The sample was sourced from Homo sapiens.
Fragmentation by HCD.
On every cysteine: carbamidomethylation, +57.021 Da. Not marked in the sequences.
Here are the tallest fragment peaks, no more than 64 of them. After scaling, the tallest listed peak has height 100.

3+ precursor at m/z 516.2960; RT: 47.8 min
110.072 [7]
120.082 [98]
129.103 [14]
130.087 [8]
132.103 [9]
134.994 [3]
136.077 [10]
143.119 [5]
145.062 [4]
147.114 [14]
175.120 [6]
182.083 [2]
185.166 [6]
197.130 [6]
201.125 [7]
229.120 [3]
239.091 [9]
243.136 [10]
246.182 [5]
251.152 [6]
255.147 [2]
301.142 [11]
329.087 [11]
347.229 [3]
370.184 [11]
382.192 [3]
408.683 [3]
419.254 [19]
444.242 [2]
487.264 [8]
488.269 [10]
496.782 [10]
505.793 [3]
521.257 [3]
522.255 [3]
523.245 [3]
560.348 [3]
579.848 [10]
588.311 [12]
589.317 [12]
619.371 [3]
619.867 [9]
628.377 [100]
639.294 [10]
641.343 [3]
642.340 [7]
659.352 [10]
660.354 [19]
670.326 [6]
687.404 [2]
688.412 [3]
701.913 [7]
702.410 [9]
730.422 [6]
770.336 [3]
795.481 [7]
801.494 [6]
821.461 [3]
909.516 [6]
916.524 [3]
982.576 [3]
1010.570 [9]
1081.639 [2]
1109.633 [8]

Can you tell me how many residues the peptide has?
Its length is 14 residues.

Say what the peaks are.
120.082 = imm(F); 129.103 = y1-H2O; 130.087 = y1-NH3; 145.062 = b2; 147.114 = y1; 201.125 = int(SI); 229.120 = int(VE); 246.182 = y2; 347.229 = y3; 419.254 = y11^3+; 444.242 = y4-NH3; 487.264 = b9^2+; 579.848 = y10^2+; 619.371 = y11-H2O^2+; 619.867 = y11-NH3^2+; 628.377 = y11^2+; 641.343 = b6-NH3; 642.340 = b12-H2O^2+; 701.913 = y12^2+; 702.410 = y12^2+ isotope; 730.422 = y13^2+

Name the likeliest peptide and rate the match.
SGFPLRVESINTVK
Estimated confidence: 0.99
Other candidates: none